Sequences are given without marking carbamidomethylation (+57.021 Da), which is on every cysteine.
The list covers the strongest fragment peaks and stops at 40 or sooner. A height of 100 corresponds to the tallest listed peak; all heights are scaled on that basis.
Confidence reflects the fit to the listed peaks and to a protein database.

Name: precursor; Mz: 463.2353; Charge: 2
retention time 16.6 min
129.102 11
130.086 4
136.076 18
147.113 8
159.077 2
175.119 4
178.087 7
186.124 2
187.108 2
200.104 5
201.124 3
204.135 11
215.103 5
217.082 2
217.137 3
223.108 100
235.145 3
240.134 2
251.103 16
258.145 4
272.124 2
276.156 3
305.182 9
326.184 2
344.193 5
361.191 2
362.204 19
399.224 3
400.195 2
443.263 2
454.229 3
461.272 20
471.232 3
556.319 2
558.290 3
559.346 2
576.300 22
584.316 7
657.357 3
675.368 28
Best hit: SYVDVGTGK
Reliability: confident
Mods: none; Molecular formula: C40H64N10O15; Theoretical neutral mass: 924.4553 Da; Backbone bonds with an ion: 7 of 8; Protein match: Succinate dehydrogenase [ubiquinone] flavoprotein subunit, mitochondrial (SDHA, P31040); Residues: 628-636; Stretches of unproven order: S1-Y2
Fragment annotation:
  223.108 a2+
  675.368 y7+
  576.300 y6+
  461.272 y5+
  362.204 y4+
  136.076 immonium Y
  251.103 b2+
  204.135 y2+
  129.102 y1-H2O+
  305.182 y3+
  147.113 y1+
  344.193 y4-H2O+
  215.103 int. VD
  130.086 y1-NH3+
  258.145 int. VGT
  558.290 y6-H2O+
  657.357 y7-H2O+
  454.229 p-H2O++
  187.108 y2-NH3+
  159.077 int. GT
  272.124 int. DVG
  443.263 y5-H2O+
  186.124 y2-H2O+
  240.134 int. VGT-H2O

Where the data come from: Sampled organism(s): Homo sapiens. Sample conditions: clinical group: histologically normal; time: adult; material: monocytes; extract: basic reversed-phase peptide fractionation; method: basic reversed-phase fractionation, LTQ Orbitrap Elite; fraction: 27. The method of fragmentation was HCD.